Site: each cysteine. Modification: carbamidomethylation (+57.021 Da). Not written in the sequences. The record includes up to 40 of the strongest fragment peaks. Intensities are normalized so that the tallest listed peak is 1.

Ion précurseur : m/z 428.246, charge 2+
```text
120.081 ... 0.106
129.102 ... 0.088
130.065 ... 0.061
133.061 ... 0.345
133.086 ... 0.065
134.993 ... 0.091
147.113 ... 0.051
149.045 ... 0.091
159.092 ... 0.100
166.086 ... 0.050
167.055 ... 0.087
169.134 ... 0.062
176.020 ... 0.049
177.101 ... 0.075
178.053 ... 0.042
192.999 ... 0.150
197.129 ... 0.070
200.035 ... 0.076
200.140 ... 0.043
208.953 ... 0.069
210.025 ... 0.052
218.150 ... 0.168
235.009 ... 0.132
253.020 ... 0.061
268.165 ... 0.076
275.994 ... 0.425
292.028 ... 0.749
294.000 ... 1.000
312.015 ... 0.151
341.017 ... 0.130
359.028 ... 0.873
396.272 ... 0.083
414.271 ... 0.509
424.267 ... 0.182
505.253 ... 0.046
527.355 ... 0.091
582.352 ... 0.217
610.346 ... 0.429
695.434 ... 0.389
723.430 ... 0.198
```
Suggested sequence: RPAVWLN
Assignment confidence: 0.85
Close rivals: none
Modified residues: none; Formula: C40H62N12O9; Calculated monoisotopic mass: 854.4763 Da; Bond coverage: 3 of 6; Source protein: Carboxypeptidase A4 (CPA4, Q9UI42); Residues: 171-177; Taxon: Homo sapiens; Observed mass: 854.477 Da; Order not fixed by the main ion series: R1-V4
Peaks accounted for: b5 at 610.35 | a6 at 695.43 | y1 at 133.06 | a5 at 582.35 | b6 at 723.43 | b4 at 424.27 | imm. W at 159.09 | a4 at 396.27

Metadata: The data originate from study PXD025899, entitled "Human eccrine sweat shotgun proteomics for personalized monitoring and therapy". Sample: Homo sapiens. Recorded for this sample: material: eccrine sweat; clinical group: healthy. Protease used: trypsin. The mass spectrometer was Q Exactive Plus. Peaks come from MaxQuant's processed lists, in which most multiply charged fragments are given as 1+.